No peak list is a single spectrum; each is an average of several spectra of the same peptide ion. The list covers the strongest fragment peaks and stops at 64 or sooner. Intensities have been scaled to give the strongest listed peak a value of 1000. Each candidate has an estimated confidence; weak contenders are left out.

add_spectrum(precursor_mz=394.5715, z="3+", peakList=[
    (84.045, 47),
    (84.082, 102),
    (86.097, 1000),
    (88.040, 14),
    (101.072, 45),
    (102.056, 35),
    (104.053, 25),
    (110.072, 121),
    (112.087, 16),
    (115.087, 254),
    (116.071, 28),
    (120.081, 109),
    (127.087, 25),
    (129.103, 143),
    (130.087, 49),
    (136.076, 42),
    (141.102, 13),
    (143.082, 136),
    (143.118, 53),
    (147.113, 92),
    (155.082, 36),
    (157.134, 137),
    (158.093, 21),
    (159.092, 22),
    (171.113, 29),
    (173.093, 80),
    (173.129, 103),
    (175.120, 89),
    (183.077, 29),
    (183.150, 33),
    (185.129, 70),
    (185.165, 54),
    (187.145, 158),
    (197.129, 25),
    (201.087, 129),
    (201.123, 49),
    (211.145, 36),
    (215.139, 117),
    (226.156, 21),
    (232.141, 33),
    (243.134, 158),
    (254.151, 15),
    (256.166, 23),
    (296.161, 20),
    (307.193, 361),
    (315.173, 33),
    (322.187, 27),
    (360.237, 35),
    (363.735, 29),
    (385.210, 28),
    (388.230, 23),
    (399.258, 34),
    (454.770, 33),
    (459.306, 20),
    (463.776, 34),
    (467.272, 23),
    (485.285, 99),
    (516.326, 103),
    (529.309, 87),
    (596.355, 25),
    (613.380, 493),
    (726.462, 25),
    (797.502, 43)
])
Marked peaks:
y1	147.11
y3	360.24
y4	459.31
y5	516.33
y6	613.38
y6++	307.19
y7	726.46
y7++	363.74
y8	797.50
y8++	399.26
y9++	463.78
b2	143.08
b3	256.17
b4	385.21
y1-H2O	129.10
y1-NH3	130.09
y6-NH3	596.36
y9-H2O++	454.77
a2	115.09
PG-CO internal	127.09
PG internal	155.08
AL-CO internal	157.13
EA-CO internal	173.09
EA-H2O internal	183.08
LP-CO internal	183.15
AL internal	185.13
EA internal	201.09
LP internal	211.15
LE-CO internal	215.14
LE internal	243.13
PGV internal	254.15
PGVGR internal	467.27
immonium E-H2O	84.05
immonium K-NH3	84.08
immonium L/I	86.10
immonium E	102.06
immonium R-NH3	112.09
Proposed peptide: AALEALPGVGRK, firm
Modified residues: none
Molecular formula: C52H92N16O15
Calculated mass: 1180.6928 Da
Protein match: Endonuclease III (nth, P0AB83)
Order not shown by the fragments: G10-R11

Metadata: The biological material was derived from Escherichia coli. For these spectra the fragmentation method was HCD.